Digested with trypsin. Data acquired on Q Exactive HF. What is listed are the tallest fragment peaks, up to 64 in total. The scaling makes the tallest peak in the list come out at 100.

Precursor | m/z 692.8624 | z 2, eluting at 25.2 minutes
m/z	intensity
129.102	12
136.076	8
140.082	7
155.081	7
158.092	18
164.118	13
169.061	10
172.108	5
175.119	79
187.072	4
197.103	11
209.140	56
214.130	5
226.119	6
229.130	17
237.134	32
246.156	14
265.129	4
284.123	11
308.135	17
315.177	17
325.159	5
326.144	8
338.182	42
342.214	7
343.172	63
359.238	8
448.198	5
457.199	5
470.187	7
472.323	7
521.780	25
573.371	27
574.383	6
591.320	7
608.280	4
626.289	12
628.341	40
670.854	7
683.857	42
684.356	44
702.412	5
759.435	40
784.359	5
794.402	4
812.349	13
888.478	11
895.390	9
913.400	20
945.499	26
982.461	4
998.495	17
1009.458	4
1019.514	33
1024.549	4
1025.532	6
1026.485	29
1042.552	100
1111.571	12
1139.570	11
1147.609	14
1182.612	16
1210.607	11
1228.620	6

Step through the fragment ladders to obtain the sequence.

The precursor sits at m/z 692.8624 with charge 2+, so the neutral mass is 1383.710 Da.

Start at 19.018 (water plus a proton) and follow the y series from the C-terminus:
y1 175.119: +156.101 = R
y2 246.156: +71.037 = A
y3 359.238: +113.082 = L/I
y4 472.323: +113.085 = L/I
y5 573.371: +101.048 = T
y6 702.412: +129.041 = E
y7 759.435: +57.023 = G
y8 888.478: +129.043 = E
y9 945.499: +57.021 = G
y10 1042.552: +97.053 = P
From the end of the y ladder to the whole peptide (MH+): 342.17 = a gap that may be R + W (this step gives no order)

b ions read from the N-terminal end; the starting point is a proton (1.007):
b ion 187.072: +186.065 = a gap that may be W, or A + D, or E + G (this step gives no order)
b ion 343.172: +156.100 = R
b ion 626.289: +283.117 = a gap that may be P + W (this step gives no order)
b ion 812.349: +186.060 = a gap that may be W, or A + D, or E + G (this step gives no order)
b ion 913.400: +101.051 = T
b ion 1026.485: +113.085 = L/I
b ion 1139.570: +113.085 = L/I
b ion 1210.607: +71.037 = A
Final b -> MH+ less water: 156.10 = R

The steps fix <186.065>RPGEGETLLAR, where a mass stands for residues that they leave open. L is written for L/I.

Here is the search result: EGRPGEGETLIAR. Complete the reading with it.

186.065 = EG (calculated 186.064)
Its calculated mass is 1383.711 Da, and the precursor gives 1383.710.

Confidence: almost certain, 99%
Annotated peaks: y10 (1042.55), y1 (175.12), b3 (343.17), precursor-NH3 2+ (684.36), precursor-H2O 2+ (683.86), y12 2+ (628.34), y7 (759.44), b10 (1026.49), y5 (573.37), y9 (945.50), y10 2+ (521.78), b9 (913.40), y1-NH3 (158.09), a10 (998.50), a3 (315.18), y2-NH3 (229.13), a12 (1182.61), y2 (246.16), b8 (812.35), b6 (626.29), a11 (1111.57), b12 (1210.61), y8 (888.48), b11 (1139.57), internal PGE (284.12), b2-H2O (169.06), b9-H2O (895.39), b3-NH3 (326.14), y3 (359.24), y3-NH3 (342.21), y11-NH3 2+ (591.32), y4 (472.32), internal PG (155.08), internal PGEGE (470.19), y10-NH3 (1025.53), a8 (784.36), b3-H2O (325.16), b9 2+ (457.20), b9-H2O 2+ (448.20), internal GR (214.13), y6 (702.41), y10-H2O (1024.55), b10-NH3 (1009.46), b2 (187.07), b6-H2O (608.28)